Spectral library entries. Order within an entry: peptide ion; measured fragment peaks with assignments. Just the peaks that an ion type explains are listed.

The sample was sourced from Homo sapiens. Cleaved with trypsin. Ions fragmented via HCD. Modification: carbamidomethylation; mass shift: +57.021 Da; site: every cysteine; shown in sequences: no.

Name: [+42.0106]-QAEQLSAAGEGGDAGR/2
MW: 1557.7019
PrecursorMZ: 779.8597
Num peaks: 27
143.082 32 a1+
171.076 371 b1+
173.093 32 int AE-CO
175.119 39 y1+
201.087 218 int AE
232.140 52 y2+
242.113 288 b2+
242.150 37 int QL
258.107 50 int EQ
303.177 182 y3+
329.145 362 int AEQ
343.163 41 a3+
371.155 300 b3+
475.221 48 y5+
499.212 408 b4+
532.247 363 y6+
612.299 554 b5+
661.288 120 y7+
681.320 63 b6-H2O+
718.308 822 y8+
752.363 121 b7-H2O+
789.345 731 y9+
860.384 506 y10+
947.418 999 y11+
1060.496 349 y12+
1188.560 184 y13+
1388.655 70 y15+
Reliability: almost certain, 99%

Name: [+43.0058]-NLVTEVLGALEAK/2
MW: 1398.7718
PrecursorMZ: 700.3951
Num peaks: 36
129.102 74 y1-H2O+
130.061 65 a1+
130.086 32 y1-NH3+
147.113 91 y1+
158.056 678 b1+
200.140 76 y2-H2O+
201.124 48 y2-NH3+
218.150 166 y2+
231.098 65 int TE
242.149 53 int LGA
243.134 47 int LE
243.145 150 a2+
271.140 999 b2+
314.171 49 int ALE
329.183 91 y3-H2O+
330.166 128 y3-NH3+
341.218 34 int VLGA
342.214 81 a3+
347.192 121 y3+
353.183 46 b3-NH3+
370.208 336 b3+
371.192 110 int GALE
443.249 56 y4-NH3+
453.246 151 b4-H2O+
460.277 135 y4+
471.255 70 b4+
531.314 77 y5+
571.306 129 y6-NH3+
582.288 149 b5-H2O+
588.335 476 y6+
684.391 46 y7-NH3+
800.486 109 y8+
929.531 123 y9+
1012.564 42 y10-H2O+
1030.578 479 y10+
1129.644 122 y11+
Reliability: almost certain, 99%

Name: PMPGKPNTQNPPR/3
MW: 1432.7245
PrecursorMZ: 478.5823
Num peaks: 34
104.053 25 imm. M
112.087 16 imm. R-NH3
127.087 18 int PG-CO
155.081 42 int PG
175.119 60 y1+
185.116 12 y3++
186.124 217 int GK
201.105 464 a2+
212.103 23 int PN
229.100 119 b2+
272.171 17 y2+
283.176 190 int PGK
352.197 37 y3-NH3+
369.224 126 y3+
402.551 16 y11+++
414.217 19 int MPGK
453.232 16 y8-H2O++
462.238 91 y8++
483.267 73 y4+
494.275 20 int PGKPN
526.285 78 y9++
554.796 52 y10++
555.251 23 int PNTQN
594.317 15 y11-H2O++
594.810 44 y11-NH3++
603.322 368 y11++
611.326 40 y5+
668.842 23 y12++
712.373 54 y6+
826.416 64 y7+
905.457 18 y8-H2O+
906.440 37 y8-NH3+
923.468 999 y8+
1108.584 54 y10+
Reliability: almost certain, 99%